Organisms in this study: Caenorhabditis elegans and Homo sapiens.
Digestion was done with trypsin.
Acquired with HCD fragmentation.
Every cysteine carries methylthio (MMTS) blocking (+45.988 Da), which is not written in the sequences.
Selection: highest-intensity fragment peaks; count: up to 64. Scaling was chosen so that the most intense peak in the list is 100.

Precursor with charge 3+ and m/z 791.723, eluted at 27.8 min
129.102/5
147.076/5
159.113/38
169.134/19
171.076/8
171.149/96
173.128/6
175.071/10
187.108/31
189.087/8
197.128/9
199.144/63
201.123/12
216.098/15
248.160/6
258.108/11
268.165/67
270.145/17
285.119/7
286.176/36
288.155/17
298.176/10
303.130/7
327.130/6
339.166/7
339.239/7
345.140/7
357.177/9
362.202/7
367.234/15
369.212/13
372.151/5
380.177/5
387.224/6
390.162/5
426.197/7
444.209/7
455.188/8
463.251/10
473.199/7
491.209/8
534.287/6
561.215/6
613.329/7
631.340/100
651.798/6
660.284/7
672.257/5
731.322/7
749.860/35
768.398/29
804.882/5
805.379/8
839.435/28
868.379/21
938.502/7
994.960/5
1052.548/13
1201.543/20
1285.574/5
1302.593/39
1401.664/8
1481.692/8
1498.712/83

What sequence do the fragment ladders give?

The precursor is at m/z 791.723, its charge is 3+, and its neutral mass is 2372.147 Da.

In the y series, reading runs from the C-terminus and begins at water plus a proton (19.018):
y2 248.160: +229.142 = possibly K + T (order not shown)
y3 362.202: +114.042 = N
y4 463.251: +101.049 = T
y5 534.287: +71.036 = A
y6 631.340: +97.053 = P
y7 768.398: +137.058 = H
y8 839.435: +71.037 = A
y9 938.502: +99.067 = V
y10 1052.548: +114.046 = N
y11 1201.543: +148.995 = C(+45.99)
y12 1302.593: +101.050 = T
y13 1401.664: +99.071 = V
y14 1498.712: +97.048 = P
From the last y ion to the intact peptide (MH+): 874.44 = residues not identified by this step

b series (read from the N-terminus; start 1.007, a proton):
b2 199.144: +198.137 = possibly V + V
b3 286.176: +87.032 = S

Given the precursor mass, the b ion at 286.176 and the y ion at 1498.712 break bonds that are 589.27 apart: residues not identified by this step

From these steps alone: <gap 198.137>S<gap 589.27>PVTCNVAHPATN<gap 229.142>.

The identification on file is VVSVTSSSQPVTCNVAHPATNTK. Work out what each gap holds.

Gap 198.137 -> VV (198.137)
Gap 589.27 -> VTSSSQ (589.271)
Gap 229.142 -> TK (229.143)
Calculated mass 2372.146 Da; observed 2372.147 Da.

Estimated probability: 99%
Peak labels:
  129.102 y1-H2O
  147.076 internal SS-CO
  159.113 internal VS-CO
  169.134 internal PV-CO
  171.076 internal TS-H2O
  171.149 a2
  173.128 internal VT-CO
  175.071 internal SS
  187.108 internal VS
  189.087 internal TS
  197.128 internal PV
  199.144 b2
  201.123 internal VT
  216.098 internal SQ
  248.160 y2
  268.165 b3-H2O
  270.145 internal PAT
  285.119 internal SSQ-H2O
  286.176 b3
  288.155 internal SVT
  298.176 internal PVT
  303.130 internal SSQ
  362.202 y3
  367.234 b4-H2O
  387.224 internal VSVT
  390.162 internal SSSQ
  463.251 y4
  534.287 y5
  561.215 internal PVTCN
  613.329 y6-H2O
  631.340 y6
  651.798 y12^2+
  660.284 internal PVTCNV
  749.860 y14^2+
  768.398 y7
  804.882 y15-H2O^2+
  805.379 y15-NH3^2+
  839.435 y8
  938.502 y9
  994.960 y19^2+
  1052.548 y10
  1201.543 y11
  1285.574 y12-NH3
  1302.593 y12
  1401.664 y13
  1481.692 y14-NH3
  1498.712 y14